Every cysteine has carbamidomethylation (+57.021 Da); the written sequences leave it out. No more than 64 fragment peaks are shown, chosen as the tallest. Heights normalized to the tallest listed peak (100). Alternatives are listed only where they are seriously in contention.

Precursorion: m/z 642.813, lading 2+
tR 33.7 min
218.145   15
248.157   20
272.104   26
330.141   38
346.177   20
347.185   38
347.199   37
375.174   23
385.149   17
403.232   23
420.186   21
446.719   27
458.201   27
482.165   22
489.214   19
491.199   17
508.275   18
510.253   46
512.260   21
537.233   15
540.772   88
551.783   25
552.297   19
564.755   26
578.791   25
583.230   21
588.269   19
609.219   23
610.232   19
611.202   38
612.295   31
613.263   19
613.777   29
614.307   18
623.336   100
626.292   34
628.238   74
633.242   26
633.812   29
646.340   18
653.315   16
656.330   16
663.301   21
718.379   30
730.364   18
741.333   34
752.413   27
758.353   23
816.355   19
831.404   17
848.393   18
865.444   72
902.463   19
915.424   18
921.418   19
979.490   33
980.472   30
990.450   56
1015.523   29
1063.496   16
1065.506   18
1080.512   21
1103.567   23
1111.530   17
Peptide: GFTNNQLYEAK (very strong)
Mods: none
Theoretical neutral mass: 1283.6146 Da
Cleavages seen: 7 of 10
Protein match: Outer membrane receptor proteins, mostly Fe transport (SAMN05444388_103225, A0A1M5KUY8)
Location: 741-751
Peaks accounted for: 330.141 -> TNN internal, 347.199 -> y3, 420.186 -> b4, 458.201 -> TNNQ internal, 510.253 -> y4, 540.772 -> y9++, 614.307 -> y10++, 623.336 -> y5, 633.812 -> precursor-H2O++, 758.353 -> b7-NH3, 865.444 -> y7, 921.418 -> b8-NH3, 979.490 -> y8, 1063.496 -> y9-NH3, 1080.512 -> y9

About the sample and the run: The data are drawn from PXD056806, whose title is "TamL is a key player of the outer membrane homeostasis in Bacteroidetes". Sample species: Flavobacterium johnsoniae. Sample details: medium: CYE medium. The digesting enzyme was trypsin. The instrument was timsTOF Pro.